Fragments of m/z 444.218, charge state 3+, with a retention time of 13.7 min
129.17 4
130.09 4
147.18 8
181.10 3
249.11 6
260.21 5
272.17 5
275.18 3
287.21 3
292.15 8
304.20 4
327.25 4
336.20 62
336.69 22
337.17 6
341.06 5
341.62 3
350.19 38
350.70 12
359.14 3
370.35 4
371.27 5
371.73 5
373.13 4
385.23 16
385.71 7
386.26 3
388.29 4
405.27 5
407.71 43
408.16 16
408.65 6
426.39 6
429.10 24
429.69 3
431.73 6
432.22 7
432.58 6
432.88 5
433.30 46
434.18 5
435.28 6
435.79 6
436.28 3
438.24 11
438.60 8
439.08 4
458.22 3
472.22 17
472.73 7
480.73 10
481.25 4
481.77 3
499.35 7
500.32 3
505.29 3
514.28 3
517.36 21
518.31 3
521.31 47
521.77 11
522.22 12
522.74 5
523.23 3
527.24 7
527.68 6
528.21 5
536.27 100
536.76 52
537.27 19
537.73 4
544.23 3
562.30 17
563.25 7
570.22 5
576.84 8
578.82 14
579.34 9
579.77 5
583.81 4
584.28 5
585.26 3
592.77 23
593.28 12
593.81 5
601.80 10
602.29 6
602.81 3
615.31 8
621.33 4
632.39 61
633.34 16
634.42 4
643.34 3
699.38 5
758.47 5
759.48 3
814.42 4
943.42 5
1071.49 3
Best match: FREEHDEQIK [0.98]
Monoisotopic mass: 1329.6313 Da | Matched intensity: 43% | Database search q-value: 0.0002 | From protein: Formate acetyltransferase (Blon_1715, B7GSW1) | Location: 241-250 | Taxon: Bifidobacterium longum | Measured neutral mass: 1329.632 Da | Order not fixed by the main ion series: F1-R2
Ion assignments:
147.18  y1
260.21  y2
304.20  b2
350.19  b5++
385.23  y6++
388.29  y3
405.27  a3
407.71  b6++
433.30  b3
434.18  b3 isotope
438.24  prec-H2O+++
472.22  b7++
517.36  y4
518.31  y4 isotope
536.27  b8++
562.30  b4
563.25  b4 isotope
592.77  b9++ or y9++
632.39  y5
633.34  y5 isotope
699.38  b5
814.42  b6
943.42  b7
1071.49  b8

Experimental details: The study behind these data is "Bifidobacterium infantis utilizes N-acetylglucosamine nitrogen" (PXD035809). Species in the dataset: Bifidobacterium longum subsp. infantis and Bifidobacterium longum subsp. infantis ATCC 15697 = JCM 1222 = DSM 20088. Experimental condition: strain: ATCC 15697 (UMA 272); material: cells; medium: modified MRS with L-cysteine 0.03% only; time: mid-exponential phase. The sample was digested using trypsin. MS instrument: Orbitrap Fusion. MS2 resolution: low (0.5 m/z tolerance).